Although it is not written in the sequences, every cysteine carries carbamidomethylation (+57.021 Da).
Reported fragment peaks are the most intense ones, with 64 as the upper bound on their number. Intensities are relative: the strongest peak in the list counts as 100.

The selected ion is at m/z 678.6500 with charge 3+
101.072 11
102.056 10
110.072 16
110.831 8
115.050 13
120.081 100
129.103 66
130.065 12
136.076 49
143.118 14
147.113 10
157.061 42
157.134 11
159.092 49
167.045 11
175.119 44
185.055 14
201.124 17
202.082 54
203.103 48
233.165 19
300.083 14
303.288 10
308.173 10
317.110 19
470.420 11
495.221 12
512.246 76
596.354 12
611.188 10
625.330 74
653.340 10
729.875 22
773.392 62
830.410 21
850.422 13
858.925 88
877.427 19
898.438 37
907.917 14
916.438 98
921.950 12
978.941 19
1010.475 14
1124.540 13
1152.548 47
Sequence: SNDGNSYRLQSWLYSSR isolated at M+1 [85%]
Modifications: none
Elemental formula: C87H129N27O30
Calculated mass: 2031.9399 Da
Taxon: Homo sapiens
Identified fragments:
101.072: imm(Q)
136.076: imm(Y)
159.092: imm(W)
175.119: y1
185.055: b2-NH3
202.082: b2
300.083: b3-NH3
317.110: b3
495.221: y4-NH3
512.246: y4
625.330: y5
729.875: y11 2+
773.392: y12 2+
830.410: y13 2+
858.925: y14 2+
898.438: y7
907.917: y15-NH3 2+
916.438: y15 2+

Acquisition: This sample is of Homo sapiens origin. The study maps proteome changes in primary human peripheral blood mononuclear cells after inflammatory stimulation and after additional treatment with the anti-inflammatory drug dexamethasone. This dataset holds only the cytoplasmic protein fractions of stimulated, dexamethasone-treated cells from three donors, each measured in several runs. Sample conditions: material: peripheral blood mononuclear cells; treatment: inflammatory stimulation plus dexamethasone; extract: cytoplasmic proteins. Proteolysis: trypsin. MS/MS fragmentation: HCD.